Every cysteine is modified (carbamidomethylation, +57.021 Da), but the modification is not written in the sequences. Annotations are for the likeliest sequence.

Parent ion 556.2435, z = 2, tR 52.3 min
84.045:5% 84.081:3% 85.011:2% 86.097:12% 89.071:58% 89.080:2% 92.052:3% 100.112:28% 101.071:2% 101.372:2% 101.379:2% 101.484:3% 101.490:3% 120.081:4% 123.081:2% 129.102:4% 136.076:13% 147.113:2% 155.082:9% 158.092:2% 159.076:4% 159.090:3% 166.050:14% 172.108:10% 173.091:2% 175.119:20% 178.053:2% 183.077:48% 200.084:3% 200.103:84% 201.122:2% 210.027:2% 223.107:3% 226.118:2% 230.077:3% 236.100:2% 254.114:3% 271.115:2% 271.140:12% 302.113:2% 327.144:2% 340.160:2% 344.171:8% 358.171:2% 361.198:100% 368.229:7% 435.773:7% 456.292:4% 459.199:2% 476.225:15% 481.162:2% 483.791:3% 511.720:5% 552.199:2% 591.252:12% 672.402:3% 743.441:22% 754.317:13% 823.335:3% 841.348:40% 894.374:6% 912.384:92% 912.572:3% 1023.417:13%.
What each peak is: 84.045: imm Q-NH3 | 101.071: imm Q | 136.076: imm Y | 158.092: y1-NH3 | 159.076: internal-AS | 159.090: imm W | 172.108: a2 | 175.119: y1 | 183.077: b2-NH3 | 200.103: b2 | 254.114: b3-NH3 | 271.140: b3 | 302.113: internal-DW | 340.160: b4-H2O | 344.171: y2-NH3 | 358.171: b4 | 361.198: y2 | 459.199: y3-NH3 | 476.225: y3 | 511.720: y8-H2O(2+) | 591.252: y4 | 754.317: y5 | 823.335: y6-H2O | 841.348: y6 | 894.374: y7-H2O | 912.384: y7 | 1023.417: y8-NH3
Suggested sequence: AQASYDDWR
Estimated confidence: almost certain, 99%
Mass error: -0.5 ppm
Intensity explained: 69%
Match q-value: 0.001
Precursor neutral mass: 1110.472 Da
Order taken from the database: A1-Q2

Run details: The sample: organism: bacterioplankton community (unclassified bacteria); material: seawater, 0.2-3 µm filter fraction (free-living bacteria); setting: coastal North Sea, 1 m depth, spring phytoplankton bloom; time: sampling day 7; time of day: 9 pm (late); fraction: gel slice 20. The protease used was trypsin. Fragment spectra were generated by HCD and measured on Q Exactive.